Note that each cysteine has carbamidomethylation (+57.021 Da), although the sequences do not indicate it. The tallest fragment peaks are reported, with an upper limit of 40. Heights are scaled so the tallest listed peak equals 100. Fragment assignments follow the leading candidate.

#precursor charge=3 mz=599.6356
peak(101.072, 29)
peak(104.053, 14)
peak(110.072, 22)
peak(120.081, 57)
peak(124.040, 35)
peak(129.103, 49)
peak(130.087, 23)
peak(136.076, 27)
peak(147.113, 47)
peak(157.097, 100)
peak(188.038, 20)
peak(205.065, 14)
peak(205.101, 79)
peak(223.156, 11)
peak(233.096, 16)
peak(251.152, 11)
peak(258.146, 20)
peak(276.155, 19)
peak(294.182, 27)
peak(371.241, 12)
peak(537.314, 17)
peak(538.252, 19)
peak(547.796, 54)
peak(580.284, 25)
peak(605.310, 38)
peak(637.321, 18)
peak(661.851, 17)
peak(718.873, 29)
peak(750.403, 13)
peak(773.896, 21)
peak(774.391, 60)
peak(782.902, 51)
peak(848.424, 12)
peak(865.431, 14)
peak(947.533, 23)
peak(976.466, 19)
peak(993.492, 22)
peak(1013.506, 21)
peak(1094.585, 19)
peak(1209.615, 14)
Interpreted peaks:
101.072 → imm(Q)
104.053 → imm(M)
129.103 → y1-H2O
130.087 → y1-NH3
136.076 → imm(Y)
147.113 → y1
205.101 → a2
233.096 → b2
258.146 → y2-H2O
276.155 → y2
547.796 → y9++
605.310 → y10++
661.851 → y11++
718.873 → y12++
773.896 → y13-H2O++
774.391 → y13-NH3++
782.902 → y13++
848.424 → y14++
1094.585 → y9
1209.615 → y10
Shortlist:
  TMQNLN[+0.9840]DRLASYLEK | confident
PTMs: deamidation on N6 | Formula: C76H125N21O27S | Calculated mass: 1795.8774 Da | Precursor mass error: +4.2 ppm | Share of listed intensity explained: 56%

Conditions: The analysed material came from Homo sapiens. Experimental condition: material: stimulated saliva; extract: LysC and trypsin digest; method: nano-LC C18 reversed phase, Q Exactive HF, top12 DDA HCD. The method of fragmentation was HCD.